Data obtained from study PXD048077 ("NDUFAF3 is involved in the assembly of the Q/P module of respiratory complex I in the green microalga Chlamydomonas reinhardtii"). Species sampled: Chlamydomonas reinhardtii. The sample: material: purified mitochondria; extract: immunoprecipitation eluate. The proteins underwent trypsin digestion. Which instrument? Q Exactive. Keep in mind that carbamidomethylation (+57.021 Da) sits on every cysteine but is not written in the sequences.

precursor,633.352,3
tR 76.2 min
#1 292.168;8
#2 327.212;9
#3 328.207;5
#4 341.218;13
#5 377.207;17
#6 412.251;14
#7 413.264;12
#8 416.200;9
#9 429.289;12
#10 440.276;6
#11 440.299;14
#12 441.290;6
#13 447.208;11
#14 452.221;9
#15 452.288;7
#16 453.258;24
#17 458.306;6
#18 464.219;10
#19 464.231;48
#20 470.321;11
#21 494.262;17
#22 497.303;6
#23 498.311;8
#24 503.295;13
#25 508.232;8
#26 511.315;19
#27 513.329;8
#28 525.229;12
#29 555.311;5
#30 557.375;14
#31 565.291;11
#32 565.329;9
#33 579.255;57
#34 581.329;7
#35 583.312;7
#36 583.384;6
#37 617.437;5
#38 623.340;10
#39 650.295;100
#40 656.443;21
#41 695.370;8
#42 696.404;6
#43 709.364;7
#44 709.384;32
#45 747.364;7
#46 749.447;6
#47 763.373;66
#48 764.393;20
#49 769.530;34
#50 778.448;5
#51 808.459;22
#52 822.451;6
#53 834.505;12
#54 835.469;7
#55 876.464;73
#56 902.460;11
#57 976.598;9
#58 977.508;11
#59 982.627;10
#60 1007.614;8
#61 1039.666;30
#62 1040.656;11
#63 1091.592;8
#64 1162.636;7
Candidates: {"VLQVAPEALTLLADSAMR": "high"}
Molecular formula: C83H144N22O26S
Intensity explained: 40%
Bond coverage: 9 of 17
Protein: fumarate hydratase (CHLRE_06g254400v5, A8HYA9)
Location: 88-105
Protein's organism: Chlamydomonas reinhardtii
Precursor neutral mass: 1897.034 Da
Order not shown by the fragments: V1-Q3, V4-E7, S15-R18
Peak identities:
464.231 → y4
579.255 → y5
650.295 → y6
763.373 → y7
876.464 → y8
977.508 → y9
581.329 → y11++
341.218 → b3
808.459 → b8
447.208 → y4-NH3
Another precursor seems to contribute: LLGNVLVVVLAR, 2+, precursor 633.42. Ions: y4 458.306, y5 557.375, y6 656.443, y7 769.530, y10 1039.666